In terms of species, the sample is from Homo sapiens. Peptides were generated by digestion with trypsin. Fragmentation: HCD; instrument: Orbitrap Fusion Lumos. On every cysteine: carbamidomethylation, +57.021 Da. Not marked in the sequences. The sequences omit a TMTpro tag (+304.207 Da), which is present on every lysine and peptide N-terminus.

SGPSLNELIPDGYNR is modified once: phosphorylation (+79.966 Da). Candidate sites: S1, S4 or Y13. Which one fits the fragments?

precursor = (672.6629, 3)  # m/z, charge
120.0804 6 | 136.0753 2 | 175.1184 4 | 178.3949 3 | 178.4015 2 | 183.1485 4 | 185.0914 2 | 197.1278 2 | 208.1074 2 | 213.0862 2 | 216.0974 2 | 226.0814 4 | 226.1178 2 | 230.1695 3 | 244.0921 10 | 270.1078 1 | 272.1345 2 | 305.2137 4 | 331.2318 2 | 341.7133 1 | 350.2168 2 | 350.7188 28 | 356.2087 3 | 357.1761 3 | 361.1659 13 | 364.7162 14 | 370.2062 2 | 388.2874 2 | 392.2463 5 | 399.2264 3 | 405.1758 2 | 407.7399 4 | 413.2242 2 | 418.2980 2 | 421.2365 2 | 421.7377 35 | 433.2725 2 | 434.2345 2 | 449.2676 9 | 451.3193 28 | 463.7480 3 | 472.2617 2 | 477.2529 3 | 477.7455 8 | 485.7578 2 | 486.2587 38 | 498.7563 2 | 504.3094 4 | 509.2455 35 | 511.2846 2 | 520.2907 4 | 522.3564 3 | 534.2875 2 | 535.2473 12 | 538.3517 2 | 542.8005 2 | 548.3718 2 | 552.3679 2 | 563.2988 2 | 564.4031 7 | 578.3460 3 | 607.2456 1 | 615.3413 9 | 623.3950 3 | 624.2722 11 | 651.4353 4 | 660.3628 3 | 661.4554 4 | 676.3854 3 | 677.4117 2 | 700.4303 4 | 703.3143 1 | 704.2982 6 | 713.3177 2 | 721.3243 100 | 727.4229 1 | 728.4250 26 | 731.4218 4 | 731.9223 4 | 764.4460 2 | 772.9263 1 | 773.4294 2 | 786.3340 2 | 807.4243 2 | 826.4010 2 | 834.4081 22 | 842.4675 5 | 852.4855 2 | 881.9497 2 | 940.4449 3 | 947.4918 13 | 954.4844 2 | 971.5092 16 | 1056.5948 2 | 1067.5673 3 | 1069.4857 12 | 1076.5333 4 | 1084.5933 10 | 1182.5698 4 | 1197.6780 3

The answer is S4, corresponding to SGPS[+79.9663]LNELIPDGYNR. There is a fit between b1 at 392.2463 and b2 at 449.2676 and S4, and none between b1 at 392.2463 and b2 at 449.2676 and S1. A fit to y4 at 509.2455, y6 at 721.3243 and y7 at 834.4081 is obtained with S4 and not with Y13.

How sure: 99%
Peak labels:
Imm-Y	136.0753
y1	175.1184
internal PD-28	185.0914
internal PD	213.0862
internal NE-28	216.0974
internal NE-18	226.0814
internal NE	244.0921
internal PDG	270.1078
y2-17	272.1345
cleaved tag	305.2137
internal LNE	357.1761
y6(2+)	361.1659
b1	392.2463
b2	449.2676
y4	509.2455
y5-17	607.2456
b4-98	615.3413
y5	624.2722
y6-18	703.3143
y6-17	704.2982
b4	713.3177
y6	721.3243
b5-98	728.4250
b5	826.4010
y7	834.4081
b6-98	842.4675
b6	940.4449
y8	947.4918
b7-98	971.5092
b7	1069.4857
y9	1076.5333
b8-98	1084.5933
b8	1182.5698
b9-98	1197.6780